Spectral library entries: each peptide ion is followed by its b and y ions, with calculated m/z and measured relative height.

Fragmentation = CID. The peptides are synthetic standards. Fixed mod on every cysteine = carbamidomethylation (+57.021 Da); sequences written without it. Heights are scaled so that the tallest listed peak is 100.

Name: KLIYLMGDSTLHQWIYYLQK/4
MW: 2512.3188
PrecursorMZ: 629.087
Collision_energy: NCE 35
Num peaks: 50
242.186 2 b2
276.163 1 y4 2+
316.213 2 b5 2+
355.270 8 b3
357.695 6 y5 2+
381.733 7 b6 2+
388.255 4 y3
410.243 6 b7 2+
414.237 3 y6 2+
464.587 1 y10 3+
467.757 3 b8 2+
498.270 4 y11 3+
500.934 3 b13 3+
507.276 2 y7 2+
511.273 8 b9 2+
518.334 15 b4
527.280 5 y12 3+
551.319 10 y4
561.797 5 b10 2+
562.961 23 b14 3+
565.623 3 y13 3+
571.306 3 y8 2+
584.630 11 y14 3+
600.655 31 b15 3+
618.339 4 b11 2+
631.418 2 b5
639.835 2 y9 2+
655.010 3 b16 3+
666.005 6 y16 3+
686.868 2 b12 2+
696.377 13 y10 2+
709.364 2 b17 3+
714.382 39 y5
720.359 5 y17 3+
746.901 18 y11 2+
750.898 8 b13 2+
762.458 19 b6
790.417 26 y12 2+
795.749 3 y19 3+
819.480 4 b7
827.466 6 y6
843.937 38 b14 2+
847.930 22 y13 2+
876.441 100 y14 2+
900.479 18 b15 2+
934.507 4 b8
941.961 14 y15 2+
982.011 3 b16 2+
1013.545 1 y7
1063.543 2 b17 2+

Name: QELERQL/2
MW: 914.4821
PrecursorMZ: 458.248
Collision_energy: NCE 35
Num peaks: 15
132.102 4 y1
258.108 17 b2
260.160 10 y2
328.672 4 b5 2+
329.698 43 y5 2+
371.193 10 b3
392.701 21 b6 2+
394.219 3 y6 2+
416.262 100 y3
500.235 5 b4
545.304 58 y4
656.336 9 b5
658.388 44 y5
784.395 1 b6
787.431 4 y6

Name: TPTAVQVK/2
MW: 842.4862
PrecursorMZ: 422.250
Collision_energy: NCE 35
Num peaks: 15
147.113 2 y1
199.108 29 b2
246.181 2 y2
272.676 1 y5 2+
300.155 2 b3
323.200 16 y6 2+
371.727 100 y7 2+
374.240 6 y3
470.261 2 b5
473.308 28 y4
544.345 22 y5
598.320 1 b6
645.393 57 y6
697.388 4 b7
742.446 4 y7

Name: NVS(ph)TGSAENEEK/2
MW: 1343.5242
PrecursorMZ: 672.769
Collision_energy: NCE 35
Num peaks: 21
214.119 22 b2
276.155 5 y2
381.117 11 b3
405.198 5 y3
482.165 1 b4
519.241 24 y4
539.186 3 b5
566.214 12 y10 2+
615.748 86 y11 2+
626.218 5 b6
648.284 23 y5
697.255 2 b7
719.321 23 y6
806.353 22 y7
826.298 6 b8
863.374 52 y8
940.341 3 b9
964.422 32 y9
1069.383 5 b10
1131.420 100 y10
1198.426 4 b11

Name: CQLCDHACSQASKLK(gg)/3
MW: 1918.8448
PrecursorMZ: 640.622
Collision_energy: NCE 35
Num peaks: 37
261.156 9 y1
289.096 8 b2
295.187 3 y4 2+
330.706 2 y5 2+
374.240 7 y2
394.735 3 y6 2+
402.181 4 b3
407.652 4 b6 2+
438.251 6 y7 2+
443.171 6 b7 2+
502.335 10 y3
518.266 7 y8 2+
523.186 12 b8 2+
553.785 8 y9 2+
562.211 8 b4
566.702 8 b9 2+
589.367 22 y4
622.314 100 y10 2+
630.731 64 b10 2+
660.404 21 y5
666.250 14 b11 2+
677.238 4 b5
679.828 5 y11 2+
709.766 3 b12 2+
759.843 20 y12 2+
773.813 7 b13 2+
788.462 10 y6
814.297 6 b6
816.385 35 y13 2+
830.355 12 b14 2+
875.495 9 y7
880.414 1 y14 2+
885.334 3 b7
1035.525 5 y8
1045.365 3 b8
1106.562 2 y9
1132.397 3 b9

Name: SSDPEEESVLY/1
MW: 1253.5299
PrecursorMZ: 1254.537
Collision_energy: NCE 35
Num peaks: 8
610.308 2 y5
645.236 3 b6
739.351 3 y6
774.279 15 b7
861.311 9 b8
960.379 92 b9
965.446 9 y8
1073.463 100 b10

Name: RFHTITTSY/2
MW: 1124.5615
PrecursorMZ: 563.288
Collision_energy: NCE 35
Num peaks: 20
182.081 12 y1
269.113 43 y2
271.645 9 b4 2+
304.177 7 b2
328.187 10 b5 2+
370.161 38 y3
378.711 22 b6 2+
411.703 51 y7 2+
429.235 19 b7 2+
441.236 38 b3
471.209 26 y4
472.751 51 b8 2+
542.283 17 b4
584.293 4 y5
655.367 100 b5
685.340 6 y6
756.415 45 b6
822.399 6 y7
857.463 30 b7
944.495 7 b8

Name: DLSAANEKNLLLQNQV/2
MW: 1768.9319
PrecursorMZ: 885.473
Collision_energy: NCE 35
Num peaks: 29
360.188 22 y3
458.225 3 b5
472.228 2 b9 2+
488.246 27 y4
572.267 2 b6
585.312 3 b11 2+
601.330 47 y5
641.854 4 b12 2+
656.865 1 y11 2+
692.383 2 y12 2+
701.310 8 b7
705.883 6 b13 2+
714.414 21 y6
727.902 2 y13 2+
762.904 12 b14 2+
771.418 12 y14 2+
827.499 100 y7
829.405 5 b8
941.541 10 y8
943.448 7 b9
1056.532 35 b10
1069.636 9 y9
1169.616 85 b11
1198.679 5 y10
1282.700 80 b12
1312.722 9 y11
1383.759 2 y12
1410.759 38 b13
1524.802 8 b14

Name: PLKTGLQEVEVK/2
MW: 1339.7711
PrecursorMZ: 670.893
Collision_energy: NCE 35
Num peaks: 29
211.144 5 b2
246.181 12 y2
339.239 14 b3
369.729 1 b7 2+
375.224 4 y3
422.742 4 y7 2+
434.250 1 b8 2+
440.287 13 b4
474.292 11 y4
483.785 3 b9 2+
497.308 5 b5
501.777 2 y9 2+
548.306 11 b10 2+
565.824 100 y10 2+
597.840 9 b11 2+
603.335 8 y5
610.392 12 b6
622.366 21 y11 2+
731.393 13 y6
738.451 8 b7
844.477 11 y7
867.493 12 b8
901.499 48 y8
966.562 12 b9
1002.547 92 y9
1095.604 30 b10
1130.642 21 y10
1194.673 15 b11
1243.726 1 y11